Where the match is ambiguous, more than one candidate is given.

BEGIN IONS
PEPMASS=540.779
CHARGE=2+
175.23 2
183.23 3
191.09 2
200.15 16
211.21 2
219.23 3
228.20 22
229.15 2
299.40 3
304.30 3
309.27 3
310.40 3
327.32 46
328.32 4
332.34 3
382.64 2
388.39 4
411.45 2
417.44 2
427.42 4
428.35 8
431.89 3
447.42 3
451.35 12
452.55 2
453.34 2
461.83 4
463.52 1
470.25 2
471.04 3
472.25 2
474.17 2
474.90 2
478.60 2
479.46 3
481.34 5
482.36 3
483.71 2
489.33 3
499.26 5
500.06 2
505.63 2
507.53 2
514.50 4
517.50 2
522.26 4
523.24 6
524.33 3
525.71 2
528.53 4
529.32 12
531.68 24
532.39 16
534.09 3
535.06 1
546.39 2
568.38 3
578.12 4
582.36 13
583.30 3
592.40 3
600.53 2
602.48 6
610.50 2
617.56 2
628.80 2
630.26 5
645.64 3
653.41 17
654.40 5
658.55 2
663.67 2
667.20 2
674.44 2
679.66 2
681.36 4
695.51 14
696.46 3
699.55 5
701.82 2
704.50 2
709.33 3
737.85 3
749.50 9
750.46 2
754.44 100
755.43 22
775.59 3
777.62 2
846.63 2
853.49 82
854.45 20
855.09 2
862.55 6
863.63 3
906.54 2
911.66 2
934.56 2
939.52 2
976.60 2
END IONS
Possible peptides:
- NLVTAMFER | 99%
Calculated monoisotopic mass: 1079.5434 Da; Backbone bonds with an ion: 7 of 8; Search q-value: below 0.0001; Measured neutral mass: 1079.543 Da; Order taken from the database: N1-L2
Fragment annotation: y1 175.23, a2 200.15, b2 228.20, y2 304.30, b3-H2O 309.27, b3 327.32, b4 428.35, y3 451.35, b5-H2O 481.34, parent-H2O²⁺ 531.68, y4 582.36, y4 iso1 583.30, y5 653.41, y5 iso1 654.40, a7 749.50, y6 754.44, y6 iso1 755.43, y7 853.49, y7 iso1 854.45, b8 906.54

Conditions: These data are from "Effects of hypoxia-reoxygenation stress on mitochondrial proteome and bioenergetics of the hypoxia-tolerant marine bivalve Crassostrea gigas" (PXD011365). The sample originates from Magallana gigas. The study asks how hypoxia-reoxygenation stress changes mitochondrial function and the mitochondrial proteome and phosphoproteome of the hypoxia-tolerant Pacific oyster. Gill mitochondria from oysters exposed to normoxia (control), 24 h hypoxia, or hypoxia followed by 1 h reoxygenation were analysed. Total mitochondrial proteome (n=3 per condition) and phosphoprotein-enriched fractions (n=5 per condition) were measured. Experimental condition: material: gill mitochondria; extract: phosphoprotein-enriched mitochondrial proteins. For digestion, trypsin was used. Expect fragment mass errors of up to 0.5 m/z.